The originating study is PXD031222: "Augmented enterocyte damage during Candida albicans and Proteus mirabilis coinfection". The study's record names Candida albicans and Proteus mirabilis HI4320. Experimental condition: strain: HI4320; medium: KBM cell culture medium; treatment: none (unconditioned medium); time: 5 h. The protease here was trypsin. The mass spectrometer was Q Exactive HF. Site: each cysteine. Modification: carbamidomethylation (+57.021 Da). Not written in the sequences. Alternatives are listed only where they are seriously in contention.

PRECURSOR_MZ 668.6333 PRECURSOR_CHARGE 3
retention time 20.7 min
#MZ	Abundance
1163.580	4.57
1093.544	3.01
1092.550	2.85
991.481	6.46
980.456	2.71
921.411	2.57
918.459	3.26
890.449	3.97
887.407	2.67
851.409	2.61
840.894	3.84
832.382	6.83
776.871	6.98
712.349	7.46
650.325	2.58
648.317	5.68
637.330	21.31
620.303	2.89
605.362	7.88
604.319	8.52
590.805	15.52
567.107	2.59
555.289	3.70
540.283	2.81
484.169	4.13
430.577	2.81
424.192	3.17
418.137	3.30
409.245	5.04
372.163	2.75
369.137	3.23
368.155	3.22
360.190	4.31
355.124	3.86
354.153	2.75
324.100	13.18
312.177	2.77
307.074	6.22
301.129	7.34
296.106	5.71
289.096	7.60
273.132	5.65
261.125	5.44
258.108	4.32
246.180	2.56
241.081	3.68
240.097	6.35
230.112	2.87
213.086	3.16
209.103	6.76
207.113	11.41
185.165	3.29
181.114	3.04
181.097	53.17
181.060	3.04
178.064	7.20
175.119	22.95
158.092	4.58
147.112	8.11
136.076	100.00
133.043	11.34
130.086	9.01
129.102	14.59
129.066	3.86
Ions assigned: 133.043 C(cam) immonium, 136.076 Y immonium, 158.092 y1-NH3+, 175.119 y1+, 230.112 int. QE-CO, 240.097 int. QE-H2O, 258.108 int. QE, 261.125 int. PY, 289.096 int. CQ, 296.106 a2+, 324.100 b2+, 360.190 y3-NH3+, 418.137 int. CQE, 540.283 y4+, 555.289 y9++, 590.805 y10++, 620.303 y5-NH3+, 637.330 y5+, 648.317 y11++, 712.349 y12++, 776.871 y13++, 832.382 y14-NH3++, 840.894 y14++, 890.449 y7-NH3+, 991.481 y8-NH3+, 1092.550 y9-NH3+, 1093.544 y9-NH3+ iso1, 1163.580 y10-NH3+
Peptide: YCQEQDATTNRPYTTR
Assignment confidence: 0.99
Molecular formula: C82H126N26O31S; Explained intensity: 57%; Bond coverage: 9 of 15; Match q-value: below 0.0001; From protein: Fructose-1,6-bisphosphatase class 1 (fbp, B4F298); Position in protein: 225-240; Species: Proteus mirabilis; Precursor neutral mass: 2002.878 Da; Residues the ladder does not order: Y1-C2, T8-R11, Y13-T15